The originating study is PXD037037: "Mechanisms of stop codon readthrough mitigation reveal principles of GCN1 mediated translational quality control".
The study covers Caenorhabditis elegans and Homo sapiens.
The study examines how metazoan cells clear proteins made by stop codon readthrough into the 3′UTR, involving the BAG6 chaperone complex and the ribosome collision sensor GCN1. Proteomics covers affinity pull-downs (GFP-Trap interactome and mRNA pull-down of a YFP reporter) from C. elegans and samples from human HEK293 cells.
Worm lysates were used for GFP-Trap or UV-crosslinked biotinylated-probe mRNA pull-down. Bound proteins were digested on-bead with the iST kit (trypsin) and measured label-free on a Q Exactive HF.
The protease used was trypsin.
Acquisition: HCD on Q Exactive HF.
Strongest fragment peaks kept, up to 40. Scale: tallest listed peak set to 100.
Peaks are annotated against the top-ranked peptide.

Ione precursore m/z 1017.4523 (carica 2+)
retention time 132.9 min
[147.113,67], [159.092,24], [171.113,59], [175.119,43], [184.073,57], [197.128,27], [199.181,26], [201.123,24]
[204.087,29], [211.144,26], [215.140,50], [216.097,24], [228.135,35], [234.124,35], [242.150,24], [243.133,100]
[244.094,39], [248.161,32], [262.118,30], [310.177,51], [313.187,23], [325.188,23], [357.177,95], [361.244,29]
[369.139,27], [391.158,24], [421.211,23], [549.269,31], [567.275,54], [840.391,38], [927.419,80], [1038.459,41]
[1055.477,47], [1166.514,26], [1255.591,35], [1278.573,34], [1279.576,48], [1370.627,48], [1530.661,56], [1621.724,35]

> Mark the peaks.
ion	m/z
b2	243.133
b3	357.177
y7	927.419
y1	147.113
y12	1530.661
y4	567.275
y2	310.177
a2	215.140
y11	1370.627
y8	1055.477
y8-NH3	1038.459
int. EN	244.094
y6	840.391
y10	1255.591
int. NF-CO	234.124
y4-H2O	549.269
int. NF	262.118
int. SI	201.123
int. ENF	391.158
int. IQ	242.150
int. QS	216.097
y3-NH3	421.211

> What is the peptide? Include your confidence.
LENFC[+57.0215]DSIQSC[+57.0215]IEQYK 99%

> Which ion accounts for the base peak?
The peak at m/z 243.133 belongs to b2, i.e. the first 2 residues (LE), charge 1+.

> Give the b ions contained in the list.
b2 and b3.

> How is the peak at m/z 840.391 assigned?
Identity of m/z 840.391: y6 - the last 6 residues (CIEQYK), charge 1+.

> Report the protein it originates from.
RING-type domain-containing protein (rcs-1, A8WFJ8, Caenorhabditis elegans), residues 157 to 172.